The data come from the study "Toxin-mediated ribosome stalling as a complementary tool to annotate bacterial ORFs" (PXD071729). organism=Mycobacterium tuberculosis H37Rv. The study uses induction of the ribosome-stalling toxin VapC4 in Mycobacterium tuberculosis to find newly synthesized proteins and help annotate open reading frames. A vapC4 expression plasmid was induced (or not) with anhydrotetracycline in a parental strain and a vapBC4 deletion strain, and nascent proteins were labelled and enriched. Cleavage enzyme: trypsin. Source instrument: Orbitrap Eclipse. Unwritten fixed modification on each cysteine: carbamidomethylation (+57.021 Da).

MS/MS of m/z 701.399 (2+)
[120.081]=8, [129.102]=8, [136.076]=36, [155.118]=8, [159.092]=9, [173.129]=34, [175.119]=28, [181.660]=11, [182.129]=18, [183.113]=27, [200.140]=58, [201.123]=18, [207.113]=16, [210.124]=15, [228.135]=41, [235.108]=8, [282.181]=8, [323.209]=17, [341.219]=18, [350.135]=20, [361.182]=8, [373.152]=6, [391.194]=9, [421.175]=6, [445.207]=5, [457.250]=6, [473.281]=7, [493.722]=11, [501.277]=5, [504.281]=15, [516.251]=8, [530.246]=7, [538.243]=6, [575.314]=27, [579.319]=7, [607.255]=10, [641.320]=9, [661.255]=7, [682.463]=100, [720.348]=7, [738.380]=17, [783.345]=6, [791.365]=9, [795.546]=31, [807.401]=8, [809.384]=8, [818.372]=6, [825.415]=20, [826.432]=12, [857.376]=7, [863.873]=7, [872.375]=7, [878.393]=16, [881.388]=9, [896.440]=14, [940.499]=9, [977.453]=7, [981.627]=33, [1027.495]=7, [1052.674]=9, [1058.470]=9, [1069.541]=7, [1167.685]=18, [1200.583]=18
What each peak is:
- 175.119: y1 +R
- 682.463: y6
- 795.546: y7 +I
- 981.627: y8 +W
- 1052.674: y9 +A
- 1167.685: y10 +D
- 235.108: b2 +YA
- 350.135: b3 +D
- 421.175: b4 +A
- 607.255: b5 +W
- 720.348: b6 +I
- 207.113: a2
- 373.152: DAW internal
- 136.076: immonium Y
- 159.092: immonium W
Interpretation: YADAWIPIVVVR
Estimated confidence: very strong, 99%
Molecular formula: C68H104N16O16
Theoretical neutral mass: 1400.7816 Da
Bond coverage: 6 of 11
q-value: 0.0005
Taxon: Mycobacterium tuberculosis